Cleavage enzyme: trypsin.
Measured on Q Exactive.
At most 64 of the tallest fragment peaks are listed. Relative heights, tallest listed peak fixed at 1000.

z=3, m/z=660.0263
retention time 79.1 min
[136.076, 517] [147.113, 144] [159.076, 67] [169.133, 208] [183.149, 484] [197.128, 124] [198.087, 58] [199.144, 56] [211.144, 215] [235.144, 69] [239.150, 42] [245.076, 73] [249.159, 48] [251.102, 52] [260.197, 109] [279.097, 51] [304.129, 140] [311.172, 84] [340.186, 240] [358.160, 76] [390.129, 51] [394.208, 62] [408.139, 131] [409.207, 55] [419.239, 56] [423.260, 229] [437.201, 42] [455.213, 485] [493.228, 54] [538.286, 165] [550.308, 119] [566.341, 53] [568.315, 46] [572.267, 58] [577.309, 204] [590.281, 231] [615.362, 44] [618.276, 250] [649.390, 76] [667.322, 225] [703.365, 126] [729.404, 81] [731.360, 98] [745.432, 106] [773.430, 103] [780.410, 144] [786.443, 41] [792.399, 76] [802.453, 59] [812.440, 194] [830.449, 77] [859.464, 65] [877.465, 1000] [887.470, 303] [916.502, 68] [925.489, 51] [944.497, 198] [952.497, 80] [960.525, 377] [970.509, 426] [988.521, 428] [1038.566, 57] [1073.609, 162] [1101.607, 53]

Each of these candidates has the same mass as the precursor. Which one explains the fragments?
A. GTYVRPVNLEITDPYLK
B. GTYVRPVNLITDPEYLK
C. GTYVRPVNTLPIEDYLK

Candidate C. Tally of matched b and y ions: 7 for A, 7 for B and 13 for C.

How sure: secure
Identified fragments:
  877.465 y7
  136.076 Imm-Y
  455.213 internal-PIED
  183.149 internal-LP-28
  988.521 b9
  970.509 b9-18
  960.525 a9
  887.470 b8
  618.276 internal-PIEDY
  340.186 internal-PIE
  423.260 y3
  667.322 y5
  211.144 internal-LP
  169.133 internal-PV-28
  577.309 b5
  538.286 y4
  1073.609 a10
  780.410 y6
  147.113 y1
  304.129 b3-18
  408.139 internal-EDY
  197.128 internal-PV
  260.197 y2
  745.432 a7
  773.430 b7
  731.360 internal-PIEDYL
  311.172 internal-PVN
  358.160 internal-IED
  245.076 internal-ED
  159.076 b2
  419.239 internal-YVR
  1101.607 b10
  251.102 internal-DY-28
  390.129 internal-EDY-18
  279.097 internal-DY